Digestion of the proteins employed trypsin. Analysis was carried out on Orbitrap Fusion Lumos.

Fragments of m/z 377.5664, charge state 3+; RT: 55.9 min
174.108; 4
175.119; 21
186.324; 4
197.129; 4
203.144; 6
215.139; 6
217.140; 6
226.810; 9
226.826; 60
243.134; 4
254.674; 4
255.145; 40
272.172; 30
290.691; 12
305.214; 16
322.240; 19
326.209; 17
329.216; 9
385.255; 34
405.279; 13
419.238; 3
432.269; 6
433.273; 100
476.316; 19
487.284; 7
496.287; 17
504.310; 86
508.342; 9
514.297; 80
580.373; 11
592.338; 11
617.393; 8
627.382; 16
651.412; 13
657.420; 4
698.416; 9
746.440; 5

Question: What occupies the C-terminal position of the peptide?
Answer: Arginine, i.e. R.

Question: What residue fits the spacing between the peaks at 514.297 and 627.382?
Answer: Between the peaks lies a gap of 113.085, matching leucine or isoleucine (L/I), for which the residue mass is 113.084.

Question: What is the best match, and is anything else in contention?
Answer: (tmtpro)-QALELPR - confident, 99%

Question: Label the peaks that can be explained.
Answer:
| m/z | ion |
|---|---|
| 433.273 | b1 |
| 504.310 | b2 |
| 514.297 | y4 |
| 255.145 | y2-NH3 |
| 385.255 | y3 |
| 272.172 | y2 |
| 175.119 | y1 |
| 476.316 | a2 |
| 496.287 | y4-H2O |
| 305.214 | whole tag |
| 627.382 | y5 |
| 405.279 | a1 |
| 698.416 | y6 |
| 617.393 | b3 |
| 487.284 | b2-NH3 |
| 215.139 | LE-CO internal |
| 746.440 | b4 |
| 243.134 | LE internal |

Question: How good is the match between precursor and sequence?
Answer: That is an error of -0.6 ppm, since the calculated m/z is 377.5666.

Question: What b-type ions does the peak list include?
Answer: b1, b2, b3 and b4.

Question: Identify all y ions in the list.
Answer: y1, y2, y3, y4, y5 and y6.

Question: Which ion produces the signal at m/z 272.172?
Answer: mz=272.172; ion=y2; description=the last 2 residues (PR), charge 1+